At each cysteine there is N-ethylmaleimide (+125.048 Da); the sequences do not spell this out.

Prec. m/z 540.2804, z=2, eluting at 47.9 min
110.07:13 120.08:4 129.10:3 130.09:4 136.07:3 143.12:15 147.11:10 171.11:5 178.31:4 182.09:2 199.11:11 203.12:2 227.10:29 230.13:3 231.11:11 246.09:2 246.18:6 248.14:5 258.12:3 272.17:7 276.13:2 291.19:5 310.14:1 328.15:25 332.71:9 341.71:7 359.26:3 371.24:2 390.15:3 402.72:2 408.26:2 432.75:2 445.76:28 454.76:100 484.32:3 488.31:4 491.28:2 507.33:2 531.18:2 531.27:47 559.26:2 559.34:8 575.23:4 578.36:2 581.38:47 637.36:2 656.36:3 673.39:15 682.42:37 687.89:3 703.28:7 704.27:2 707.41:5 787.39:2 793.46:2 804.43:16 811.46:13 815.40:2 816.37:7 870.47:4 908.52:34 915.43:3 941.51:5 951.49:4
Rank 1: QFMNAEIVK
How sure: firm
Lower-ranked matches: none
Mods: none
Chemical formula: C48H78N12O14S
Error: -1.7 ppm
Matched intensity: 27%
Backbone bonds with an ion: 8 of 8
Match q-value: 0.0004
Precursor neutral mass: 1078.546 Da
Peak labels:
- 147.11: y1+
- 246.18: y2+
- 359.26: y3+
- 488.31: y4+
- 559.34: y5+
- 673.39: y6+
- 804.43: y7+
- 402.72: y7++
- 951.49: y8+
- 276.13: b2+
- 129.10: y1-H2O+
- 130.09: y1-NH3+
- 656.36: y6-NH3+
- 787.39: y7-NH3+
- 258.12: b2-H2O+
- 390.15: b3-NH3+
- 575.23: b5-NH3+
- 703.28: b6-H2O+
- 704.27: b6-NH3+
- 816.37: b7-H2O+
- 915.43: b8-H2O+
- 248.14: a2+
- 531.27: prec-H2O++
- 120.08: immonium F

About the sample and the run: Organisms in this study: Yarrowia lipolytica and Rhodotorula toruloides. Recorded for this sample: strain: IFO0880; material: cells; method: label-free data-dependent acquisition, Orbitrap Fusion Lumos. Cleavage enzyme: trypsin. Peptides were fragmented with HCD.